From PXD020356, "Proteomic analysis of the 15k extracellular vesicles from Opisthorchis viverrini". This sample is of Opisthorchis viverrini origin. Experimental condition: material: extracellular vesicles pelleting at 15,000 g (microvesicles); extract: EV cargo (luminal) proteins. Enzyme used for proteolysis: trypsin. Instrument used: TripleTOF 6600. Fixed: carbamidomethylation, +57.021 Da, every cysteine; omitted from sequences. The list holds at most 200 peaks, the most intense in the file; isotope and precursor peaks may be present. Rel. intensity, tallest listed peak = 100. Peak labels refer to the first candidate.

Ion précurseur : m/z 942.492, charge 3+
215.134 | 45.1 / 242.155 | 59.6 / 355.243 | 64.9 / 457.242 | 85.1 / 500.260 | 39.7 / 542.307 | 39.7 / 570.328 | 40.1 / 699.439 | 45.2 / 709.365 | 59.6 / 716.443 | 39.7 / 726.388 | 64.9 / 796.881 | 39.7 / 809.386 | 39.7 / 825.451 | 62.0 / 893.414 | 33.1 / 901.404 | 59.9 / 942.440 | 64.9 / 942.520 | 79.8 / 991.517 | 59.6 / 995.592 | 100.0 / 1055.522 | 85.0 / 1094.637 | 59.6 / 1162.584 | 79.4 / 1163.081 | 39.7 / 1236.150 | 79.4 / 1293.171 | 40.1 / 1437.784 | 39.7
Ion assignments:
726.388 y6
825.451 y7 +V
1094.637 y10 +VGL
1437.784 y13 +DEV
1055.522 y20^2
1162.584 y22^2 +LT
716.443 b6
709.365 y6-17
1163.081 y22^2 isotope
Sequence: QIIFLTDGDVTNADEVVGLVQSNIHK
Match probability: 0.60
Measured neutral mass: 2824.454 Da